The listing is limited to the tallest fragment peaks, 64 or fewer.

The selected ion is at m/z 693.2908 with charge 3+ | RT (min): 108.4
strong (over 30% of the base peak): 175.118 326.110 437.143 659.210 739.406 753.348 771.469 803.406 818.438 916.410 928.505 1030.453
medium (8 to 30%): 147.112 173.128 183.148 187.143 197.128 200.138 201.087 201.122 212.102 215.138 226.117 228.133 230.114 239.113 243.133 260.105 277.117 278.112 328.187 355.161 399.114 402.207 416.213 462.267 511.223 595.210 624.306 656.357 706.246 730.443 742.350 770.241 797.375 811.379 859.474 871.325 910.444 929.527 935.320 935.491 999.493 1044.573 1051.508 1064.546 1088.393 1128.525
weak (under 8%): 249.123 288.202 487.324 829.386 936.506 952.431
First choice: THNSALEYNIFEGM[Oxidation]EC[Trioxidation]R (90%)
Modifications: oxidation on M14 and trioxidation on C16; Molecular formula: C85H128N24O33S2; Calculated mass: 2076.8517 Da; Matched intensity: 36%; Backbone bonds with an ion: 10 of 16; From protein: Dihydropyrimidinase-related protein 2 (Dpysl2, O08553); Position in protein: 424-440; Protein's organism: Mus musculus; Neutral mass: 2076.851 Da
Fragment ions:
175.12  y1
326.11  y2
659.21  y5
935.32  y7
239.11  b2
511.22  b5
624.31  b6
753.35  b7
916.41  b8
1030.45  b9
437.14  y3-H2O
595.21  y5-CH4SO
770.24  y6-H2O
871.33  y7-CH4SO

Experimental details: The sample is from Mus musculus. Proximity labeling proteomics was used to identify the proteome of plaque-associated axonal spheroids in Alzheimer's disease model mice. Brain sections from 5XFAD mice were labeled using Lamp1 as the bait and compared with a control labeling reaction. The sample: treatment: proximity labeling with Lamp1 bait. Protease: trypsin. The instrument was Q Exactive, and the fragmentation method was HCD.